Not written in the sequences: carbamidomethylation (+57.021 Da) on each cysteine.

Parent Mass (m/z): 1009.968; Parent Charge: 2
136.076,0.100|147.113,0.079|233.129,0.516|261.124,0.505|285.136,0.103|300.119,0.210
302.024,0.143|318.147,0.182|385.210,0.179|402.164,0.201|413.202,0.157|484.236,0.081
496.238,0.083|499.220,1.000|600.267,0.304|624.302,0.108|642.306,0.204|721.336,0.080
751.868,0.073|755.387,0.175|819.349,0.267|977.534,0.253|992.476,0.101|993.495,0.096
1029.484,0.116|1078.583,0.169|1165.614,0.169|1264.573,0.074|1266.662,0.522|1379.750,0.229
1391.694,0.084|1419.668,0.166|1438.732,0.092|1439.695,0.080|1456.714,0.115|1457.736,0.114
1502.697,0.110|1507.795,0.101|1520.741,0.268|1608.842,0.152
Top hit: FHAGASTM[Oxidation]PLSFGVTPYGY
Match confidence: probable
PTMs: oxidation on M8
Molecular formula: C94H131N21O27S
Calculated mass: 2017.9244 Da
Intensity explained: 38%
Taxon: Homo sapiens
Precursor neutral mass: 2017.921 Da
Residues the ladder does not order: F1-H2, A3-A5, S6-M8, P9-L10, S11-V14, Y17-Y19
Peak labels:
m/z 136.076: imm. Y
m/z 285.136: b2+
m/z 318.147: internal PYG
m/z 402.164: y3+
m/z 484.236: b5+
m/z 499.220: y4+
m/z 600.267: y5+
m/z 751.868: b15-H2O++
m/z 819.349: b8+
m/z 1029.484: b10+
m/z 1419.668: b14+
m/z 1502.697: b15-H2O+
m/z 1520.741: b15+

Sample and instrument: The sample was taken from Homo sapiens. Conditions of this sample: run type: pooled QC; method: Q Exactive HF-X, label-free data-dependent acquisition, unfractionated. Digested with trypsin. The fragments were produced by HCD.